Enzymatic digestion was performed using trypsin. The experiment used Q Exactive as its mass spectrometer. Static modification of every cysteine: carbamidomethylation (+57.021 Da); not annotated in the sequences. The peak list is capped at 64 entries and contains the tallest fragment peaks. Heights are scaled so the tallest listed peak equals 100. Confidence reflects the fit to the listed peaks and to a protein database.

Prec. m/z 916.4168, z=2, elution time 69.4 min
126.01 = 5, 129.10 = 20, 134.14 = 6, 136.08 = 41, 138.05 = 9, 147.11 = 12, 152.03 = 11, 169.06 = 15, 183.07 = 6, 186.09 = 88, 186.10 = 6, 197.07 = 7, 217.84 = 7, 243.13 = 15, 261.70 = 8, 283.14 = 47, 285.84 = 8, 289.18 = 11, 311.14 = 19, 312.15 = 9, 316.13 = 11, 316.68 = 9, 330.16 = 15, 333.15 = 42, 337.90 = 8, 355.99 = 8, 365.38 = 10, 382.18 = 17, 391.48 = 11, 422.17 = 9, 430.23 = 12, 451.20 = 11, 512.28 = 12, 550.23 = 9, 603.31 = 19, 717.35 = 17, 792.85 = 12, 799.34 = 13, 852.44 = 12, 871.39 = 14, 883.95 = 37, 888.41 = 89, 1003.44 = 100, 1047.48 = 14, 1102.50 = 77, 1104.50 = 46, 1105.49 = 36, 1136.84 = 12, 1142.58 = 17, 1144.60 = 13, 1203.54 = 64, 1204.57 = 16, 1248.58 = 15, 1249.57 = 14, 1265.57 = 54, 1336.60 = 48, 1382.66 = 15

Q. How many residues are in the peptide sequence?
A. The peptide has 17 residues.

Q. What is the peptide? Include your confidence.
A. GQFYAYVDGNNGQEAAK
Est. probability: 0.99
Also possible: -

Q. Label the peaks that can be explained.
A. 129.10 -> y1-18; 136.08 -> immonium Y; 147.11 -> y1; 169.06 -> b2-17; 186.09 -> b2; 283.14 -> int(FY-28); 289.18 -> y3; 311.14 -> int(FY); 316.13 -> b3-17; 333.15 -> b3; 382.18 -> int(FYA); 550.23 -> b5-17; 603.31 -> y6; 717.35 -> y7; 871.39 -> y9-17; 888.41 -> y9; 1003.44 -> y10; 1102.50 -> y11; 1265.57 -> y12; 1336.60 -> y13

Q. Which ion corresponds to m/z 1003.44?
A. Ion y10 is the peak at m/z 1003.44: the last 10 residues (DGNNGQEAAK), charge 1+.

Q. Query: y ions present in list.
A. y1, y3, y6, y7, y9, y10, y11, y12 and y13.